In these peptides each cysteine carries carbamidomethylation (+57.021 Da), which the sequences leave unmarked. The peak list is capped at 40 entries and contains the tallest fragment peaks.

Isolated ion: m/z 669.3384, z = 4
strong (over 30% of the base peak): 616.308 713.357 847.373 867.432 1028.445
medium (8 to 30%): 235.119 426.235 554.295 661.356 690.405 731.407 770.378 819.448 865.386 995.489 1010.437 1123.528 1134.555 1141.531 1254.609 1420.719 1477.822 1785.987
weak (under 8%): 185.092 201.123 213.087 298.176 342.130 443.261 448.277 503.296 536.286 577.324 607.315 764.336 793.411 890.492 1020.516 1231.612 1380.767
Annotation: 185.092 = internal PS; 201.123 = internal SL; 235.119 = b2; 298.176 = internal LPS; 426.235 = internal PSLQ; 554.295 = internal PSLQQ; 616.308 = y6; 713.357 = y7; 764.336 = b6; 770.378 = y8; 847.373 = b7-H2O; 865.386 = b7; 867.432 = y9; 995.489 = y10; 1010.437 = b8-H2O; 1028.445 = b8; 1141.531 = b9; 1254.609 = b10; 1420.719 = y14
Matches:
  HPWDDITYLLPSLQQPGPPGTEGR | firm
Elemental formula: C121H180N32O37; Theoretical neutral mass: 2673.3187 Da; Explained intensity: 70%; Observed mass: 2673.324 Da; Order not shown by the fragments: H1-P2, W3-I6, P11-Q14, P19-R24

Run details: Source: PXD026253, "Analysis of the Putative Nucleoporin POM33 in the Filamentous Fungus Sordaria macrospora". The sample was obtained from Sordaria macrospora. Experimental condition: material: mycelium; medium: biomalt maize medium (BMM), liquid; time: 3 days growth; extract: anti-TagRFP-T pulldown, in-gel tryptic digest. Enzyme used for proteolysis: trypsin. The measurements were made on Q Exactive HF. These are deconvoluted peaks, so an ion of higher charge, the precursor included, can appear at its 1+ m/z.